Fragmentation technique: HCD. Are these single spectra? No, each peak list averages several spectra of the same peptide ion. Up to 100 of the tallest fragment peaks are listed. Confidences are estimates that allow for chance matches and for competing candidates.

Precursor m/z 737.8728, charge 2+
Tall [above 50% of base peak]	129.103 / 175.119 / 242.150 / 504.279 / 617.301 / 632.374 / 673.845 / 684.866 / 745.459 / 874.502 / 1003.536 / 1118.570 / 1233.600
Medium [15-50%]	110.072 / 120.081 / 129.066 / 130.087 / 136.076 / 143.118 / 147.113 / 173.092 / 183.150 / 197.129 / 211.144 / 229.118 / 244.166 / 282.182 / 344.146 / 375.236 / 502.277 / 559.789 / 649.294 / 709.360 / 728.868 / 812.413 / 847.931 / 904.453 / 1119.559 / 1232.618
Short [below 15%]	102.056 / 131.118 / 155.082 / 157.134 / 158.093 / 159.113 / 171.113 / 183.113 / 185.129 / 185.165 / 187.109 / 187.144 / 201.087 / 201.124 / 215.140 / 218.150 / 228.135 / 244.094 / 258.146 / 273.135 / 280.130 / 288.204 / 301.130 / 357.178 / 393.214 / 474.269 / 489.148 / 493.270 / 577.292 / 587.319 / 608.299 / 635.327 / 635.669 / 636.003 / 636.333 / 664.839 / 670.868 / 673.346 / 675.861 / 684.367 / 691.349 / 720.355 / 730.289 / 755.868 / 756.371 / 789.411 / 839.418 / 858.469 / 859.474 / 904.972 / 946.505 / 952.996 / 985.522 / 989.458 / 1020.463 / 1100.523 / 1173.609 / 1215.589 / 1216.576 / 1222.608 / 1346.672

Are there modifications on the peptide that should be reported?
Yes. Modification entry: deamidation on Q7.

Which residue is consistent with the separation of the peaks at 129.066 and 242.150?
A difference of 113.084 is observed; it matches leucine or isoleucine (L/I), residue mass 113.084.

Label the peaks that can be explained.
175.12: y_1, 288.20: y_2, 375.24: y_3, 504.28: y_4, 632.37: y_5, 745.46: y_6, 874.50: y_7, 1003.54: y_8, 502.28: y_8++, 1118.57: y_9, 559.79: y_9++, 1233.60: y_10, 617.30: y_10++, 1346.67: y_11, 673.85: y_11++, 709.36: y_12++, 129.07: b_2, 242.15: b_3, 357.18: b_4, 730.29: b_7, 1100.52: b_10, 158.09: y_1-NH3, 493.27: y_8-H2O++, 1215.59: y_10-H2O, 1216.58: y_10-NH3, 608.30: y_10-H2O++, 664.84: y_11-H2O++, 728.87: p-H2O++, 157.13: internal AL-CO, 183.11: internal SI-H2O, 185.13: internal AL, 201.12: internal SI, 229.12: internal LD, 258.15: internal KE, 344.15: internal LDD, 489.15: internal DDEQ[Deamidated], 102.06: immonium E, 1119.56: y_9 isotope

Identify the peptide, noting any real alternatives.
GALDDEQ[Deamidated]LKESIR
Confidence: 99%
Competing matches: none

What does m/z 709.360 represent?
That's y_12++ at m/z 709.360, in other words the last 12 residues (ALDDEQLKESIR), charge 2+.